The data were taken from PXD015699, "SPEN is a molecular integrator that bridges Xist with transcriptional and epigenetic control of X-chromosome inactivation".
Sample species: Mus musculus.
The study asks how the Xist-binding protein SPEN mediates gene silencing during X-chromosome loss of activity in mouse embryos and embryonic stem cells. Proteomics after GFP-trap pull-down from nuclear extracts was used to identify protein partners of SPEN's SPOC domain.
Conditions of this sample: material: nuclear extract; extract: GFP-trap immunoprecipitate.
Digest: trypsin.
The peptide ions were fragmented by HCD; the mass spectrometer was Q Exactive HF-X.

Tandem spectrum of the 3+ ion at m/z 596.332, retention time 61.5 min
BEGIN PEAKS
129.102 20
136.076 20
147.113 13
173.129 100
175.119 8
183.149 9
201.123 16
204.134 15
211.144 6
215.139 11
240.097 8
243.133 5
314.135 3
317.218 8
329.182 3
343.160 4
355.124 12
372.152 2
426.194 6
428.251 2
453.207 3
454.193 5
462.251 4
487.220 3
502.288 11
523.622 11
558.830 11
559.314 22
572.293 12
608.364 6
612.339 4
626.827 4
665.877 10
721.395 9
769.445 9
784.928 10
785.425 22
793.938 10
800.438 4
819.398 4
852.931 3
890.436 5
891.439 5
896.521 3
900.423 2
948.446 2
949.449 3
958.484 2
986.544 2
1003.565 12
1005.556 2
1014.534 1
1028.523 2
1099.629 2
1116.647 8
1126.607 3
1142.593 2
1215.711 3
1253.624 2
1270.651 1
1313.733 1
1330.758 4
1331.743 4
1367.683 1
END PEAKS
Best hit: SIQQDVLGTRFPQLGK
Estimated confidence: 99%
PTMs: none
Elemental formula: C79H131N23O24
Matched intensity: 58%
Protein match: PWWP domain-containing DNA repair factor 3A (Pwwp3a, Q6DID5)
Protein positions: 495-510
Species: Mus musculus
Precursor neutral mass: 1785.974 Da
Residues whose order the peaks leave open: S1-I2, G8-Q13
Assigned peaks:
BEGIN PEAKS
129.102 20 = y1-H2O
136.076 20 = none
147.113 13 = y1
173.129 100 = a2
175.119 8 = none
183.149 9 = none
201.123 16 = b2
204.134 15 = y2
211.144 6 = none
215.139 11 = none
240.097 8 = none
243.133 5 = none
314.135 3 = none
317.218 8 = y3
329.182 3 = b3
343.160 4 = int. QDV
355.124 12 = none
372.152 2 = int. QQD
426.194 6 = none
428.251 2 = y4-NH3
453.207 3 = none
454.193 5 = none
462.251 4 = none
487.220 3 = none
502.288 11 = y9++
523.622 11 = none
558.830 11 = y10++
559.314 22 = none
572.293 12 = none
608.364 6 = y11++
612.339 4 = none
626.827 4 = none
665.877 10 = y12++
721.395 9 = y13-NH3++
769.445 9 = none
784.928 10 = y14-H2O++
785.425 22 = y14-NH3++
793.938 10 = y14++
800.438 4 = none
819.398 4 = none
852.931 3 = none
890.436 5 = none
891.439 5 = none
896.521 3 = none
900.423 2 = none
948.446 2 = none
949.449 3 = none
958.484 2 = none
986.544 2 = y9-NH3
1003.565 12 = y9
1005.556 2 = none
1014.534 1 = none
1028.523 2 = none
1099.629 2 = y10-NH3
1116.647 8 = y10
1126.607 3 = none
1142.593 2 = none
1215.711 3 = y11
1253.624 2 = none
1270.651 1 = none
1313.733 1 = y12-NH3
1330.758 4 = y12
1331.743 4 = none
1367.683 1 = none
END PEAKS